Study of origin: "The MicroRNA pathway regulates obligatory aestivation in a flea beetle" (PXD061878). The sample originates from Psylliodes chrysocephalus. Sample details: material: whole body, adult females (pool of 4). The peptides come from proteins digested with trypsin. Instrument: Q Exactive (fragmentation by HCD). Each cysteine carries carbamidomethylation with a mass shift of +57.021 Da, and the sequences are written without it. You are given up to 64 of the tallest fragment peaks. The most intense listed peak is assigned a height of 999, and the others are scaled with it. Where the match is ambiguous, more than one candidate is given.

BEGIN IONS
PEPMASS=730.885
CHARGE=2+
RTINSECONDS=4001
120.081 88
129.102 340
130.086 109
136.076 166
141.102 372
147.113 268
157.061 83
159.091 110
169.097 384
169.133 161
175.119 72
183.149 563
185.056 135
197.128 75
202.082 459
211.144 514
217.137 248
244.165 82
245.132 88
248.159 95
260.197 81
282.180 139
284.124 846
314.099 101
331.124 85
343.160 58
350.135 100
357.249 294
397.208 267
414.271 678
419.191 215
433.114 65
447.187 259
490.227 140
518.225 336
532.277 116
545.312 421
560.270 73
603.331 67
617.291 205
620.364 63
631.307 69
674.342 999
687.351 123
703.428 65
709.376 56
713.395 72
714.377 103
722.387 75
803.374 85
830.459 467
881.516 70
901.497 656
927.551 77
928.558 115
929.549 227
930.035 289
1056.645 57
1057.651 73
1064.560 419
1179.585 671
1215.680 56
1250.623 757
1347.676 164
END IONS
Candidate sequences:
* LPADYAVWMGPLK 99%
PTMs: none; Formula: C70H105N15O17S; Theoretical neutral mass: 1459.7534 Da; Cleavages seen: 11 of 12; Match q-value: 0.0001; From protein: Xaa-Pro dipeptidase (PSYICH_LOCUS4536, A0A9P0CH63); Protein positions: 100-112; Neutral mass: 1459.755 Da; Residues the ladder does not order: V7-W8
Peak labels: 129.102 [y1-18], 130.086 [y1-17], 136.076 [imm. Y], 141.102 [internal PA-28], 147.113 [y1], 159.091 [imm. W], 169.097 [internal PA], 183.149 [a2], 211.144 [b2], 260.197 [y2], 282.180 [b3], 284.124 [internal PAD], 350.135 [internal ADY], 357.249 [y3], 397.208 [b4], 414.271 [y4], 447.187 [internal PADY], 518.225 [internal PADYA], 532.277 [a5], 545.312 [y5], 560.270 [b5], 617.291 [internal PADYAV], 631.307 [b6], 674.342 [y12^2], 830.459 [y7], 901.497 [y8], 1064.560 [y9], 1179.585 [y10], 1250.623 [y11], 1347.676 [y12]